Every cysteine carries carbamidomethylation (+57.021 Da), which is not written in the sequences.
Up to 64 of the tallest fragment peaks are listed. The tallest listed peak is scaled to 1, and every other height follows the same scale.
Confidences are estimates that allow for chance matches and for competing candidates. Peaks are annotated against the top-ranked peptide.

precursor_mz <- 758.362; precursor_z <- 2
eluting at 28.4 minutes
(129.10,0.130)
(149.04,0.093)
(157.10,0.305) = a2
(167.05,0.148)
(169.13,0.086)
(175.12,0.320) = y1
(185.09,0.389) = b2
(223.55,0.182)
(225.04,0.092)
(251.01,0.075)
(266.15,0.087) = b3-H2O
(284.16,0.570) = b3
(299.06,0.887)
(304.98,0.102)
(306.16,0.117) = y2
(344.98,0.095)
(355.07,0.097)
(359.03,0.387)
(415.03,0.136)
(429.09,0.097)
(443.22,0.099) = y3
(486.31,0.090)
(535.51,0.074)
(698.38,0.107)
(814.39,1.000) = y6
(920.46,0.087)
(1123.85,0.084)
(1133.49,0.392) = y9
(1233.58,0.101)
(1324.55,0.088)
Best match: SPVVGFDPHHHMR
Estimated probability: 0.99
Mods: none; Elemental formula: C67H98N22O17S; Calculated monoisotopic mass: 1514.7201 Da; Explained intensity: 50%; Protein's organism: Mus musculus; Precursor neutral mass: 1514.709 Da; Residues whose order the peaks leave open: S1-P2, G5-D7, P8-H10

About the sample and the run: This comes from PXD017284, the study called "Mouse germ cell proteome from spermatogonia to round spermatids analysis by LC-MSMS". Origin (species): Mus musculus. The sample: material: male germ cells; fraction: fraction 3. The protease here was trypsin. Spectra from Q Exactive HF, fragmentation method HCD.